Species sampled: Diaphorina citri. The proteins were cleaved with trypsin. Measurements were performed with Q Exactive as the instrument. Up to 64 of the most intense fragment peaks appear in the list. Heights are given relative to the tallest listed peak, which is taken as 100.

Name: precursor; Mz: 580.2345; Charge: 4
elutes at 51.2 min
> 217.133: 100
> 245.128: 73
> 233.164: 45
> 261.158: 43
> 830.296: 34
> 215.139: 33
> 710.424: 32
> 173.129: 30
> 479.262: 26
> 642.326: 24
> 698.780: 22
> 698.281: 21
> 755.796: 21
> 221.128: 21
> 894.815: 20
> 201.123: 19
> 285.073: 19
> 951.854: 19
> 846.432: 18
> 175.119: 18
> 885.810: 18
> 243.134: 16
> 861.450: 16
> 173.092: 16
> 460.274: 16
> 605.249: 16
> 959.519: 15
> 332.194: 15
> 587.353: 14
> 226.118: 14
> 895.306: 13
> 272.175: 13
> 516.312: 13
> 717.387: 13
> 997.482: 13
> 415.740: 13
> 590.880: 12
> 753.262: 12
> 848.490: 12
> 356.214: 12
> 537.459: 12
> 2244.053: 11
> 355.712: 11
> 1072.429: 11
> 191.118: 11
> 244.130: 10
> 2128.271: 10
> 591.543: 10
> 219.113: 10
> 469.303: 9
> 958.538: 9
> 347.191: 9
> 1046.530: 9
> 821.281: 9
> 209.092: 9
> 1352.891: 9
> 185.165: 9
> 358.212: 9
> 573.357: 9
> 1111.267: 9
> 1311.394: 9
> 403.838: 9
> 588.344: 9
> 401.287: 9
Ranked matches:
#1 ATPFIEC(mmts)N(deam)GEHGSC(mmts)HYFANK [near certain]
Modifications: methylthio (MMTS) blocking on C7, deamidation on N8 and methylthio (MMTS) blocking on C14
Monoisotopic mass: 2316.9061 Da
Precursor mass error: +1.2 ppm
Bond coverage: 11 of 19
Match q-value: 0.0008
Source protein: LOW QUALITY PROTEIN: collagen alpha-5(IV) chain (LOC103516404, A0A3Q0JCC5)
Organism: Diaphorina citri
Order not fixed by the main ion series: A1-T2, P3-I5, G9-E10, G12-H15, N19-K20
Matched peaks:
> 217.133: 100 ?
> 245.128: 73 ?
> 233.164: 45 ?
> 261.158: 43 y2
> 830.296: 34 y14++
> 215.139: 33 ?
> 710.424: 32 ?
> 173.129: 30 ?
> 479.262: 26 y4
> 642.326: 24 y5
> 698.780: 22 y12++ isotope
> 698.281: 21 y12++
> 755.796: 21 y13++
> 221.128: 21 ?
> 894.815: 20 y15++
> 201.123: 19 ?
> 285.073: 19 ?
> 951.854: 19 ?
> 846.432: 18 ?
> 175.119: 18 ?
> 885.810: 18 y15-H2O++
> 243.134: 16 ?
> 861.450: 16 ?
> 173.092: 16 b2
> 460.274: 16 ?
> 605.249: 16 y10++
> 959.519: 15 ?
> 332.194: 15 y3
> 587.353: 14 ?
> 226.118: 14 ?
> 895.306: 13 ?
> 272.175: 13 ?
> 516.312: 13 ?
> 717.387: 13 ?
> 997.482: 13 ?
> 415.740: 13 ?
> 590.880: 12 ?
> 753.262: 12 ?
> 848.490: 12 ?
> 356.214: 12 ?
> 537.459: 12 ?
> 2244.053: 11 ?
> 355.712: 11 ?
> 1072.429: 11 y9
> 191.118: 11 ?
> 244.130: 10 y2-NH3
> 2128.271: 10 ?
> 591.543: 10 ?
> 219.113: 10 ?
> 469.303: 9 ?
> 958.538: 9 ?
> 347.191: 9 ?
> 1046.530: 9 ?
> 821.281: 9 y14-H2O++
> 209.092: 9 ?
> 1352.891: 9 ?
> 185.165: 9 ?
> 358.212: 9 internal PFI
> 573.357: 9 ?
> 1111.267: 9 ?
> 1311.394: 9 ?
> 403.838: 9 y10+++
> 588.344: 9 ?
> 401.287: 9 ?